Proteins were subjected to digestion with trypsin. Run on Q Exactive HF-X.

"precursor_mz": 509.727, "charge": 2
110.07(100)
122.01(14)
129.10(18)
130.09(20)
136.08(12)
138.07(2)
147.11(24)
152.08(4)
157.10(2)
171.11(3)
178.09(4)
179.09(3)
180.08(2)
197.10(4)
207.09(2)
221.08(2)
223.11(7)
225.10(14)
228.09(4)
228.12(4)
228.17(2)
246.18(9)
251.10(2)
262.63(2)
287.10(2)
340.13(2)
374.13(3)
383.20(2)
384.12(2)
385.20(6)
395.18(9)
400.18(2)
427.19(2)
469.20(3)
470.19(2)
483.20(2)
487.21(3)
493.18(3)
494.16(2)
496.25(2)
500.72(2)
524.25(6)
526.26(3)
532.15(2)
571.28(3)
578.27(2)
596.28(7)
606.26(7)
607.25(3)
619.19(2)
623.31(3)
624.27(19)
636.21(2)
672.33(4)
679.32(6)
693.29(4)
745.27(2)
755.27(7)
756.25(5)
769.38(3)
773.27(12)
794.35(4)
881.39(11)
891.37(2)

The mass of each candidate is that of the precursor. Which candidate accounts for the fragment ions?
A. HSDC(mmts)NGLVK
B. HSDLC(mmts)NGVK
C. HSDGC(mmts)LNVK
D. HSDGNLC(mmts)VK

Option D.

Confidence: 0.99
Fragment assignments: y1 (147.11); y2 (246.18); y3 (395.18); y6 (679.32); y7 (794.35); y8 (881.39); b2 (225.10); b3 (340.13); b6 (624.27); b7 (773.27); y1-H2O (129.10); y1-NH3 (130.09); y2-H2O (228.17); b2-H2O (207.09); b5-H2O (493.18); b5-NH3 (494.16); b6-H2O (606.26); b6-NH3 (607.25); b7-H2O (755.27); b7-NH3 (756.25); a2 (197.10); a6 (596.28); a7 (745.27); prec-H2O++ (500.72); int. DGN (287.10); int. SDGN (374.13); int. DGNL (400.18); imm(H) (110.07)